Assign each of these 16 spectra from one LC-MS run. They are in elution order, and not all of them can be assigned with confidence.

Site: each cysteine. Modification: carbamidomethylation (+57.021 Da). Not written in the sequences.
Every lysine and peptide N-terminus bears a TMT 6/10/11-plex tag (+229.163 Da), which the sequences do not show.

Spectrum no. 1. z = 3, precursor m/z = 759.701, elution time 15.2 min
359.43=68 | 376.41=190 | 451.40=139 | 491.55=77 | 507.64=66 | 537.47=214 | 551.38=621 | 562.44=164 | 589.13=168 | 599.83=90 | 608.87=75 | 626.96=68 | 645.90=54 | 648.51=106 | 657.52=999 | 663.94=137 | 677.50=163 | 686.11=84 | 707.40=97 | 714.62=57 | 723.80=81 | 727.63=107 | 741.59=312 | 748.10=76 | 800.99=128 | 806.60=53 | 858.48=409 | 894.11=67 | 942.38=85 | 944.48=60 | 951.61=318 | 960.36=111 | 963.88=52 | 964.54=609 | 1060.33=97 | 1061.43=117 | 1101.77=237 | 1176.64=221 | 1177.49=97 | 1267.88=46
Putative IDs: {"Q[Deamidated]REEQAEPDGTEDADK": "more likely than not", "QREEQ[Deamidated]AEPDGTEDADK": "less likely"}
The peaks do not settle the modification site.
Species: Mus musculus
Ion assignments (best match):
y1	376.41
b5++	451.40
y2	491.55
b7++	551.38
y3	562.44
y9++	589.13
b8++	599.83
b9-H2O++	648.51
b9++	657.52
y4	677.50
b10++	686.11
b11-H2O++	727.63
b12++	800.99
y5	806.60
b13++	858.48
b14++	894.11
b15++	951.61
y15++	960.36
y7	964.54
b7	1101.77
y9	1176.64
y9 M+1	1177.49

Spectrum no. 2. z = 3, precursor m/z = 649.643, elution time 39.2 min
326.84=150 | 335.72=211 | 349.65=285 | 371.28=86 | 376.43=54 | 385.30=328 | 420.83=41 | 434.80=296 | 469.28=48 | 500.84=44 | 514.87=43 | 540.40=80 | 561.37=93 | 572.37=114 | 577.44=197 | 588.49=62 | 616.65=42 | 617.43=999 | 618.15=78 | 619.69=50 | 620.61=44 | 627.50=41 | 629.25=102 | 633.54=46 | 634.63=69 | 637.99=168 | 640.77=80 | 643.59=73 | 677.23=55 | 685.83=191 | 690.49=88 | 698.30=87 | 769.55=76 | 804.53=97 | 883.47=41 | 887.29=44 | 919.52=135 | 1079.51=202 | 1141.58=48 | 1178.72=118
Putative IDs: {"CGNHAVCN[Deamidated]NLPGTFR": "highly likely", "CGNHAVCNN[Deamidated]LPGTFR": "less likely"}
The peaks do not settle the modification site.
Elemental formula: C78[13C]4H128N25[15N]O25S2
Intensity explained: 50%
Bonds covered: 9 of 14
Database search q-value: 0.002
Species: Mus musculus
Ion assignments (best match):
b4++	349.65
b5++	385.30
b6++	434.80
b7++	514.87
y9++	540.40
b3	561.37
b8++	572.37
y5	577.44
b9++	629.25
b10++	685.83
y6	690.49
b4	698.30
b5	769.55
y7	804.53
b14++	887.29
y8	919.52
y9	1079.51
y10	1178.72

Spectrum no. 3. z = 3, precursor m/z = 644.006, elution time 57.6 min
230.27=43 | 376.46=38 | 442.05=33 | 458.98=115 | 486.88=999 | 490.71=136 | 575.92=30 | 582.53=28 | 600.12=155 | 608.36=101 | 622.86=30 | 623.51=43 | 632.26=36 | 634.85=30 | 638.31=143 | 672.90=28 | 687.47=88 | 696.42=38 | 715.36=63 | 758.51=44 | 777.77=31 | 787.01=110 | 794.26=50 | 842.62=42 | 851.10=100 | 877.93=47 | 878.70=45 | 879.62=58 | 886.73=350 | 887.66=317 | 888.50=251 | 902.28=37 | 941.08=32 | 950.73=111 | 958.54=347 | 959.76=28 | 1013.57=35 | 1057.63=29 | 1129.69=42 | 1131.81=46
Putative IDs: {"NAGNEQDLGIQYK plus a sodium ion in place of a proton (+21.982 Da), site not determined": "about even"}
Ion assignments:
y1	376.46
b7++	490.71
b9++	575.92
y8++	608.36
b10-H2O++	623.51
b10++	632.26
p-H2O+++	638.31
y9++	672.90
b11-H2O++ or a5	687.47
b11++	696.42
b5	715.36
y11++	758.51
y6	950.73

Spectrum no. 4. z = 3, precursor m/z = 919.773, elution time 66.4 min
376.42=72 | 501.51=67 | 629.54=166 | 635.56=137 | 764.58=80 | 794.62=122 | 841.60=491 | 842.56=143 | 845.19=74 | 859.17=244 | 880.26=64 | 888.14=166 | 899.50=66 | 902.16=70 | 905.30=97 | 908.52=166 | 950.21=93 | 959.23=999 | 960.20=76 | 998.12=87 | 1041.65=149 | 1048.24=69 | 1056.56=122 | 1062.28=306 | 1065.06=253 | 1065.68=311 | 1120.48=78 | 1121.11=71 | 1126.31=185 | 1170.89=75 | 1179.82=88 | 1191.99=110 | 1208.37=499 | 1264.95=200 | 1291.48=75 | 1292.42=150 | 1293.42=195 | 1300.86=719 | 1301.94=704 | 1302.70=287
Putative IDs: unassigned

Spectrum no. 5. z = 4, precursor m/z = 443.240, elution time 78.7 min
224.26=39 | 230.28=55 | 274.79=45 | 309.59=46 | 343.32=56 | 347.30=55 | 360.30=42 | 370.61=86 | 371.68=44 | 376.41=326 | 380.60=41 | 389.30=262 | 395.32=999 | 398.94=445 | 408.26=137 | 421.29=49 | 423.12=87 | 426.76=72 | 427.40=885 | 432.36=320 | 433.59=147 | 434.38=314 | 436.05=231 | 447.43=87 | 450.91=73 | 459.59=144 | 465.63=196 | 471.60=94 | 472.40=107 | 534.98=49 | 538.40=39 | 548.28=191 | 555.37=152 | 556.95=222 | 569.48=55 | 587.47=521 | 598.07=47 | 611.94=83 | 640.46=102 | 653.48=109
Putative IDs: {"LEDAGEVQLTAK with a calcium ion in place of two protons (+37.947 Da) (unlocalised)": "highly likely"}
Species: Mus musculus
Ion assignments:
y2++	224.26
y3++	274.79
b1	343.32
y1	376.41
y5++	395.32
y6-H2O++	436.05
y2	447.43
b2	472.40
b8++	555.37
y8++	556.95
b3-H2O	569.48
b3	587.47
b9++	611.94
b4-H2O	640.46
b10-H2O++	653.48

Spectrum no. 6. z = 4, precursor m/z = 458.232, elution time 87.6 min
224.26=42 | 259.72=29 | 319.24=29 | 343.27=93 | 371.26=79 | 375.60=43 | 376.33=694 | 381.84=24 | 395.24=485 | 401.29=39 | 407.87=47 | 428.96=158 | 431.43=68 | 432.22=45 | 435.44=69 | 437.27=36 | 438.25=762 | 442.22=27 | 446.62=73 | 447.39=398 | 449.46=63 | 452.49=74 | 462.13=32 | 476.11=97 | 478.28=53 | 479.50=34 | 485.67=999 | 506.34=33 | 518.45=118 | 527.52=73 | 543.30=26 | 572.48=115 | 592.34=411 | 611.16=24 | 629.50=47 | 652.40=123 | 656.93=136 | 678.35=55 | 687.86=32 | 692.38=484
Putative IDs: {"ILACDDLDEAAK, carrying a calcium ion in place of two protons (+37.947 Da) at an undetermined site": "highly likely"}
Species: Mus musculus
Ion assignments:
y2++	224.26
b1	343.27
y1	376.33
y6++	438.25
y2	447.39
b6++	478.28
y3	518.45
b3	527.52
y8++	572.48
b8++	592.34
y4-H2O	629.50
y9++	652.40
b9++	656.93
y10++	687.86
b10++	692.38

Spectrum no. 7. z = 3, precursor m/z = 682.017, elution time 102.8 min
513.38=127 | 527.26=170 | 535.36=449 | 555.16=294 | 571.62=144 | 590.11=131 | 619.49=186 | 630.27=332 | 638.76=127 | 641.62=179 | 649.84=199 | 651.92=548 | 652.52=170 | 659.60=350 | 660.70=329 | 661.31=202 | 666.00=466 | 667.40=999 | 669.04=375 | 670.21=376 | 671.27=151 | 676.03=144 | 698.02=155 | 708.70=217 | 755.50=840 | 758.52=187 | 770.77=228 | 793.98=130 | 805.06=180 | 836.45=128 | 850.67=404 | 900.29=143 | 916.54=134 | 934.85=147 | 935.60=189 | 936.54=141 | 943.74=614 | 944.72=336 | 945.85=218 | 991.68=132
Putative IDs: unassigned

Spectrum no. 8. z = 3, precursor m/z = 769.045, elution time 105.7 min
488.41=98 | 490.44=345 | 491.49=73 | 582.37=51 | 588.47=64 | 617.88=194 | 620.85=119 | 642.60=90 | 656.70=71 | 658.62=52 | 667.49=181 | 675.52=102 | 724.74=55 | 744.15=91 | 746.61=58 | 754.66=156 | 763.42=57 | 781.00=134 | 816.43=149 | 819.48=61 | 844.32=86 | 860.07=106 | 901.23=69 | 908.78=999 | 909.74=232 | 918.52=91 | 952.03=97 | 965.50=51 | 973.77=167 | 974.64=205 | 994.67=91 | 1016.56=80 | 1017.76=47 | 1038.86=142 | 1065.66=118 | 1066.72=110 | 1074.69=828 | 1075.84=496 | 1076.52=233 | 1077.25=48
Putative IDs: {"EEMTVVWNAPEYDGGK with a sodium ion in place of a proton (+21.982 Da); the site is not settled": "about even"}
Ion assignments:
b2	488.41
y3	490.44
y3 M+1	491.49
y4-NH3	588.47
y11++	744.15
p-H2O+++	763.42
b5	819.48
y13++	844.32
b13++	908.78
b6	918.52
y7	1016.56

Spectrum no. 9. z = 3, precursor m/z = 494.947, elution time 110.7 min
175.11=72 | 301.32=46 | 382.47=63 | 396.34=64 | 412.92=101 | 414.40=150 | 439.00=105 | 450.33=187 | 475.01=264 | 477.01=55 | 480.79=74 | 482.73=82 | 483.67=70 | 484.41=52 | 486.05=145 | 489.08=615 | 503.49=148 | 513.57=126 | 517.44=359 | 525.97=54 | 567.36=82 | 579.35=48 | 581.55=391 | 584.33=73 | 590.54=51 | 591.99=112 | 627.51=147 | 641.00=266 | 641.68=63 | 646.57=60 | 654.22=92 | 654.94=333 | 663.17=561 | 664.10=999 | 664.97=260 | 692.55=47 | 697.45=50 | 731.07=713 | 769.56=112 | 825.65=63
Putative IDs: {"ALVQQLEQFR plus a sodium ion in place of a proton (+21.982 Da), site not determined": "highly likely"}
Species: Mus musculus
Ion assignments:
y1	175.11
b1	301.32
b2-H2O	396.34
y6-H2O++	412.92
b2	414.40
y3	450.33
y7++	486.05
p-H2O+++	489.08
b3	513.57
b7++	517.44
b8++	581.55
y4-NH3	584.33
y9++	591.99
b9++	654.94
y5-NH3	697.45
b5	769.56

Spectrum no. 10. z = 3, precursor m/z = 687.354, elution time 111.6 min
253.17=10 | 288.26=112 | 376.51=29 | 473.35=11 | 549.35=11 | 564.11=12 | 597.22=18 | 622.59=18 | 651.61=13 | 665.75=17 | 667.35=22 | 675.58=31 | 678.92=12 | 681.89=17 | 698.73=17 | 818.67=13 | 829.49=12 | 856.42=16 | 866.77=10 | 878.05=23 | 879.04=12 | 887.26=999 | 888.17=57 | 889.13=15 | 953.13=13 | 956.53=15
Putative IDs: {"VQSGSESVIQEYVDLR + a sodium ion in place of a proton (+21.982 Da) (site open)": "about even"}
Ion assignments:
y2	288.26
b14-H2O++	878.05
b14++	887.26

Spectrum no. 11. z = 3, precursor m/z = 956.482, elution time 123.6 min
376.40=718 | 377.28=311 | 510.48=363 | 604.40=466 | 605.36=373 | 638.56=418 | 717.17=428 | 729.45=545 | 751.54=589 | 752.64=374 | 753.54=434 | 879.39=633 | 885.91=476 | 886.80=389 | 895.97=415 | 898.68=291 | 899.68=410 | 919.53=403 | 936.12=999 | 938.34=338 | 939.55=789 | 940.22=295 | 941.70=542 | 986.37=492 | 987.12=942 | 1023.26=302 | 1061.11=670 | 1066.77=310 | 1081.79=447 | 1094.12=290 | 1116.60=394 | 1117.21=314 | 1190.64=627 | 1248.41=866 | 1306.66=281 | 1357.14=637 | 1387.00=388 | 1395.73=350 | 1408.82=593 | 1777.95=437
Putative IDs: no reliable match

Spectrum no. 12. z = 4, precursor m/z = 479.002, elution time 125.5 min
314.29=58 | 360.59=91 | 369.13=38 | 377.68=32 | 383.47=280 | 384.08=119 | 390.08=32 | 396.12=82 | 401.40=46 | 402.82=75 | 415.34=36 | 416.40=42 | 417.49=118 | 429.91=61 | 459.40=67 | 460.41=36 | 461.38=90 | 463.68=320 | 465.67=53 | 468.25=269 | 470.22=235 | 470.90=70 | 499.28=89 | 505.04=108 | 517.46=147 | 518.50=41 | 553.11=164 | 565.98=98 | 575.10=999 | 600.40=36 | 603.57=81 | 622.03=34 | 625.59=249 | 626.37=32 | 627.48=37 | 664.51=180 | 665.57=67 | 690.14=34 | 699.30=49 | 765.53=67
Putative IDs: no reliable match

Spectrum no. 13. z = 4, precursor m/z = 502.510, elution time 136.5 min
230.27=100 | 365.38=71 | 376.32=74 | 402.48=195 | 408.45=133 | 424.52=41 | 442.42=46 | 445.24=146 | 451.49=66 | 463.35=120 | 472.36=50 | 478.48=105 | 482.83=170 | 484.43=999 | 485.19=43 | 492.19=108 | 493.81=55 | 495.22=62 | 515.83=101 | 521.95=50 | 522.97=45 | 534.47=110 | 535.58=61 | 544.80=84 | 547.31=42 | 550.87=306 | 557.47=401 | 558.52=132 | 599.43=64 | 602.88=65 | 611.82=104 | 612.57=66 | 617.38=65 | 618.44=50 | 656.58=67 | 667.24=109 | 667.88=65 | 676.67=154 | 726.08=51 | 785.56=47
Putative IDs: {"LVDVEEMNYLASK, carrying a calcium ion in place of two protons (+37.947 Da) at an undetermined site": "highly likely"}
Species: Mus musculus
Ion assignments:
y1	376.32
b2	442.42
y2	463.35
y3	534.47
b3	557.47
b3 M+1	558.52
b8++	599.43
y8++	611.82
b4	656.58
y9++	676.67
y10++	726.08
b5	785.56

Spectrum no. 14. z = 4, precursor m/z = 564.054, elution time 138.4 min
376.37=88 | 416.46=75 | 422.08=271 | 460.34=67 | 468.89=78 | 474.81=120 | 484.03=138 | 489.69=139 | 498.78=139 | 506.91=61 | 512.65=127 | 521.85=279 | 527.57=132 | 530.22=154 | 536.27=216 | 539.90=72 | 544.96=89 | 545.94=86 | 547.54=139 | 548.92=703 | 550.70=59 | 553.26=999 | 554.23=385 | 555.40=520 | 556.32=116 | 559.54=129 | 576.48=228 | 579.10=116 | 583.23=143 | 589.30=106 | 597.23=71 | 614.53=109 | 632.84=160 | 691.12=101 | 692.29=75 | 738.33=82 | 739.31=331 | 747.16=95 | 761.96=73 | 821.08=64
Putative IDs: {"VITAFNDGLNHLDSLK with a calcium ion in place of two protons (+37.947 Da) (unlocalised)": "less likely"}
Ion assignments:
y1	376.37
y5++ or y9+++	422.08
y7++ or y12+++	547.54
y3	576.48
b4	614.53
y11++	747.16

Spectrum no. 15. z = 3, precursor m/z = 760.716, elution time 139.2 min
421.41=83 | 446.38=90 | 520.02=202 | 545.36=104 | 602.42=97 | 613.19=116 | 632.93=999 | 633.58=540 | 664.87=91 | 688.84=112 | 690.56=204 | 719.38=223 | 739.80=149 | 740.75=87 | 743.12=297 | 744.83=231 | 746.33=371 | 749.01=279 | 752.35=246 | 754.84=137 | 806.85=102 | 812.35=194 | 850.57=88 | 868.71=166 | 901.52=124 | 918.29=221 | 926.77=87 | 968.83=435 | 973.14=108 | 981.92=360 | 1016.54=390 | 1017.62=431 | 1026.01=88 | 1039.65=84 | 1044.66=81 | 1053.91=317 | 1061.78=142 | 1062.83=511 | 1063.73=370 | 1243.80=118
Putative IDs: not identified

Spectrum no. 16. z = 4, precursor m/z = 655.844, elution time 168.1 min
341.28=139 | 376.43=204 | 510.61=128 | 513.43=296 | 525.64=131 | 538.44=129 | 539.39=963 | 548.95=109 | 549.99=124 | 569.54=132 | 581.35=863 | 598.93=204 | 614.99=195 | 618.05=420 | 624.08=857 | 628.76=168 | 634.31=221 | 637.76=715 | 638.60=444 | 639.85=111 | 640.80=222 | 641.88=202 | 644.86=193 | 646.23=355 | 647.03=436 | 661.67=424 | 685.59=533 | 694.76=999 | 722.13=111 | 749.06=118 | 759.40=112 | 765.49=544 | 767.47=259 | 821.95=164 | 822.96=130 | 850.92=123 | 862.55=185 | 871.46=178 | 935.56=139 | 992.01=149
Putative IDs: {"GLLFVTNIDSSDPDQLVYK plus a calcium ion in place of two protons (+37.947 Da), site not determined": "about even"}
Ion assignments:
y1	376.43
b3	513.43
y2	539.39
b12++	765.49
y11++	767.47
b14-H2O++ or y5-NH3	862.55
b14++	871.46
b15++	935.56
b16++	992.01

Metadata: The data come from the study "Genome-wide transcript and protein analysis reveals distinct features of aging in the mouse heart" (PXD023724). The biological material was derived from Mus musculus. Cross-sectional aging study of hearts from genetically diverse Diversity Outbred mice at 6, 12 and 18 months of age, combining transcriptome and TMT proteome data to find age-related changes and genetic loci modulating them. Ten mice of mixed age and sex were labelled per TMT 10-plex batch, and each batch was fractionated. Whole hearts lysed in SDS buffer, reduced/alkylated, methanol/chloroform precipitated, Lys-C/trypsin digested, TMT 10-plex labelled, basic reversed-phase fractionated into 24 fractions, LC-MS/MS on Orbitrap Fusion. Sample details: strain: Diversity Outbred; material: heart; mixed in run: 10 mice of ages 6, 12 and 18 months, both sexes. Proteins were cut into peptides with trypsin. Instrument and fragmentation method: Orbitrap Fusion, CID. Fragments were measured at unit resolution, so match them within 0.5 m/z.